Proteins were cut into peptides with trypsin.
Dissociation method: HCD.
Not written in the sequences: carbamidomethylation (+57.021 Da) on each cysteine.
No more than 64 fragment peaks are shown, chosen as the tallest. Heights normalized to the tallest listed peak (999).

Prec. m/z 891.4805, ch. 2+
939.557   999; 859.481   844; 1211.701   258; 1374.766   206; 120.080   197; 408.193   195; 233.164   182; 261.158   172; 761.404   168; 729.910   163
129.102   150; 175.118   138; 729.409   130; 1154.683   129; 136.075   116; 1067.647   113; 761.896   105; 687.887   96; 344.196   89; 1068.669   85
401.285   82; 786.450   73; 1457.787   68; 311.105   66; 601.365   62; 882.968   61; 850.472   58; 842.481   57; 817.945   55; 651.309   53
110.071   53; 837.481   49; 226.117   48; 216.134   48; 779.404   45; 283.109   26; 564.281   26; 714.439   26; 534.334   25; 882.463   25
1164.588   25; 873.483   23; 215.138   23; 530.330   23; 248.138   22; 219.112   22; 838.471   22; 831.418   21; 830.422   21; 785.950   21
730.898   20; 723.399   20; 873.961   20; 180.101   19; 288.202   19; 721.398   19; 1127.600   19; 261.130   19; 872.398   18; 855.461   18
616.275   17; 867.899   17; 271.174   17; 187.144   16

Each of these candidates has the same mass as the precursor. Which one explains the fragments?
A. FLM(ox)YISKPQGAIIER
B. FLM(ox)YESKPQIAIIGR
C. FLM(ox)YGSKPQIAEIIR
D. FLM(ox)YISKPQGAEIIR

FLM(ox)YGSKPQIAEIIR, labeled C. Looking at matched b and y ions, we get 11 for A, 8 for B, 16 for C and 13 for D.

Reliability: 99%
Fragment ions: 120.080 = imm F; 136.075 = imm Y; 175.118 = y1; 216.134 = int. SK; 226.117 = int. PQ; 233.164 = a2; 261.158 = b2; 271.174 = y2-NH3; 283.109 = int. M(ox)Y-CO; 288.202 = y2; 311.105 = int. M(ox)Y; 344.196 = b3-CH4SO; 401.285 = y3; 408.193 = b3; 530.330 = y4; 534.334 = y9(2+); 564.281 = b5-CH4SO; 601.365 = y5; 651.309 = b6-CH4SO; 687.887 = y12(2+); 729.409 = y13-CH4SO(2+); 729.910 = y13-CH4SO(2+) iso1; 761.404 = y13(2+); 779.404 = b7-CH4SO; 785.950 = y14-CH4SO(2+); 817.945 = y14(2+); 859.481 = p-CH4SO(2+); 882.968 = p-NH3(2+); 939.557 = y8; 1067.647 = y9; 1154.683 = y10; 1211.701 = y11; 1374.766 = y12